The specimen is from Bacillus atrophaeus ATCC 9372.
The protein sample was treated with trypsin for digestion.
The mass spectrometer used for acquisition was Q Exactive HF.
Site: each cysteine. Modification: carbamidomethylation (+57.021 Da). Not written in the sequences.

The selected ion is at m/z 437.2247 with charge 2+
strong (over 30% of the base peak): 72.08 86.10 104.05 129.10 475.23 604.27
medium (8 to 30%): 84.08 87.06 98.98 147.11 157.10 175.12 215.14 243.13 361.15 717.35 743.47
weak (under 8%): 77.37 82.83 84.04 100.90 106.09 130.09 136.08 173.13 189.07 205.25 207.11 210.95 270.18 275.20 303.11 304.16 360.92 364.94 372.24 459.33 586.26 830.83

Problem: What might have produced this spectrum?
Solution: GVLENGER
Match probability: 0.99
Next best: none

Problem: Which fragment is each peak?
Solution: a2 129.10 | immonium L/I 86.10 | y4 475.23 | y5 604.27 | immonium V 72.08 | b2 157.10 | internal-LE-CO 215.14 | y6 717.35 | internal-LE 243.13 | y1 175.12 | immonium N 87.06 | y5-H2O 586.26 | y2 304.16 | b3 270.18 | immonium E-H2O 84.04

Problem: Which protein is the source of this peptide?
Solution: Isoleucine--tRNA ligase (ileS, A0ABM5LW45), residues 220 to 227.

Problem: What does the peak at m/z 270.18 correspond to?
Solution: m/z 270.18 is identified as b3, representing the first 3 residues (GVL), charge 1+.

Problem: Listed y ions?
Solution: y1, y2, y4, y5 and y6.

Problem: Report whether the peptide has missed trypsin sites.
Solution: No missed cleavages.